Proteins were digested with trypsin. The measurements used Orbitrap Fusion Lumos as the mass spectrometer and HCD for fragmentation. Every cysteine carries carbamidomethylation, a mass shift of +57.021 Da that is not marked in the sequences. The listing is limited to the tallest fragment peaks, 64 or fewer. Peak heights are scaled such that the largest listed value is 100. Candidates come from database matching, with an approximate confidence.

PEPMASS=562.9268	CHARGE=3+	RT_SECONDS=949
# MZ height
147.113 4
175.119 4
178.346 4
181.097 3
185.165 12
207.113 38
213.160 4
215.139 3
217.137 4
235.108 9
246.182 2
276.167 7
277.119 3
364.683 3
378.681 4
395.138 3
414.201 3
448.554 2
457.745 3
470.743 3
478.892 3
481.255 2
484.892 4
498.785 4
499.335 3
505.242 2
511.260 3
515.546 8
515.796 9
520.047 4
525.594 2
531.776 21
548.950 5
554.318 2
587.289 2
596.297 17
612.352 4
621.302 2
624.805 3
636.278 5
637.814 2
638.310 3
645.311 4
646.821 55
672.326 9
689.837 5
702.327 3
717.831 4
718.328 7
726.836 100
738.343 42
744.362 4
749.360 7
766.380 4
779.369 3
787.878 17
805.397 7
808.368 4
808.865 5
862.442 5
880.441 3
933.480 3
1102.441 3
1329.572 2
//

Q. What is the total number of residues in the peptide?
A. Length: 14 residues.

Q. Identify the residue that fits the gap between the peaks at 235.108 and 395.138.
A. A residue mass of 160.031, that of cysteine (C) with carbamidomethylation, matches the observed gap of 160.030.

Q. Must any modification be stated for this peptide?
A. Negative.

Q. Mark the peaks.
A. 726.84 y12++ | 646.82 y11++ | 207.11 a2 | 531.78 y9++ | 596.30 y10++ | 235.11 b2 | 805.40 y7 | 718.33 y12-NH3++ | 808.87 y13++ M+1 | 717.83 y12-H2O++ | 175.12 y1 | 808.37 y13++ | 484.89 y12+++ | 638.31 y11-NH3++ | 395.14 b3 | 587.29 y10-H2O++ | 637.81 y11-H2O++ | 481.26 y8++

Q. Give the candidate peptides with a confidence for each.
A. AYCTETRPFNQGSR
P(correct): 0.99